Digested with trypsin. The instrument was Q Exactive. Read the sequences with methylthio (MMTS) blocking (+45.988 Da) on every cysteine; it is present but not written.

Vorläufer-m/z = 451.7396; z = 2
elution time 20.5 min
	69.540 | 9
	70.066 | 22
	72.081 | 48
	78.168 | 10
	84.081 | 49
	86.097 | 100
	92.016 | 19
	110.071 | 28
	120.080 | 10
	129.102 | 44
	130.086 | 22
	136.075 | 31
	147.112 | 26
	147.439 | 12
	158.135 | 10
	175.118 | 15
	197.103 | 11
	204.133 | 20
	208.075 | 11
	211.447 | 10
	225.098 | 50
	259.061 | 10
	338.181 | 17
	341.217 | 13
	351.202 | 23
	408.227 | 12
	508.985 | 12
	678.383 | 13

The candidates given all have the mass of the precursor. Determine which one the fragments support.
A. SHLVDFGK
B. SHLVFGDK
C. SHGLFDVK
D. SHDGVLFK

Choose A, SHLVDFGK. Matched fragment ions of the b and y series: 7 for A, 5 for B, 4 for C and 4 for D.

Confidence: 99%
Peaks accounted for: y1 (147.112) | y2 (204.133) | y3 (351.202) | y6 (678.383) | y7^2 (408.227) | b2 (225.098) | b3 (338.181) | y1-18 (129.102) | y1-17 (130.086) | a2 (197.103) | V immonium (72.081) | K-17 immonium (84.081) | L/I immonium (86.097) | H immonium (110.071) | F immonium (120.080)